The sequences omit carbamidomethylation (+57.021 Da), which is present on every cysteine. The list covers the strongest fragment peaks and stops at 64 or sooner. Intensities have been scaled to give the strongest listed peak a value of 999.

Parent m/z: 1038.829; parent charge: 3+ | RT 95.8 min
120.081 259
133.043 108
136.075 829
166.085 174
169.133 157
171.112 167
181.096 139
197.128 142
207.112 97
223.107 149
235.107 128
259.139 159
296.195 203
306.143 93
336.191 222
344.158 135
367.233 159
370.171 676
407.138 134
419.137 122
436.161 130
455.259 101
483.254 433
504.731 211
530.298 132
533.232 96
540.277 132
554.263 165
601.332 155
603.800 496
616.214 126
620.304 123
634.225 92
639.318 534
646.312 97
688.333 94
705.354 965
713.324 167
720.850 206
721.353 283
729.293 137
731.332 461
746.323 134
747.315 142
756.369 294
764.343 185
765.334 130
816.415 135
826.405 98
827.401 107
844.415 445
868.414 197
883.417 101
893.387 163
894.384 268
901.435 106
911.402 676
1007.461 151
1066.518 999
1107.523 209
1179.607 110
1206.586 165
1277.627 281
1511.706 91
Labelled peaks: y1 at 166.085, y2 at 223.107, y3 at 336.191, y7 at 705.354, y8 at 868.414, y10 at 1066.518, y11 at 1179.607, b3 at 436.161, b6 at 764.343, b7 at 911.402, b9 at 1107.523, b10 at 1206.586, b11 at 1277.627, b13 at 1511.706, y7-NH3 at 688.333, b3-NH3 at 419.137, b5-NH3 at 634.225, b6-H2O at 746.323, b6-NH3 at 747.315, b7-H2O at 893.387, b7-NH3 at 894.384, int PV-CO at 169.133, int VA at 171.112, int PV at 197.128, int AY-CO at 207.112, int AY at 235.107, int PVV at 296.195, int AYA at 306.143, int PVVA at 367.233, int PSGQ at 370.171, int PSGQI at 483.254, int PVVAY at 530.298, int PSGQIG at 540.277, int PVVAYA at 601.332, imm F at 120.081, imm C(cam) at 133.043, imm Y at 136.075
Hits:
- QFCQSLFPVVAYAYCTIPTYPSGQIGF (0.99)
Mods: only the fixed ones
Calculated mass: 3113.4667 Da
Intensity explained: 64%
Cleavages seen: 14 of 26
Protein match: Spermidine synthase (SRM, P19623)
Precursor neutral mass: 3113.465 Da

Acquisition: Taxonomy: Homo sapiens. Sample details: extract: whole proteome; method: triplex SILAC (light/medium/heavy), basic reversed-phase fractionation, Q Exactive; silac mix: light lenalidomide 1 uM, medium lenalidomide 10 uM, heavy DMSO; fraction: 12. Fragmentation by HCD.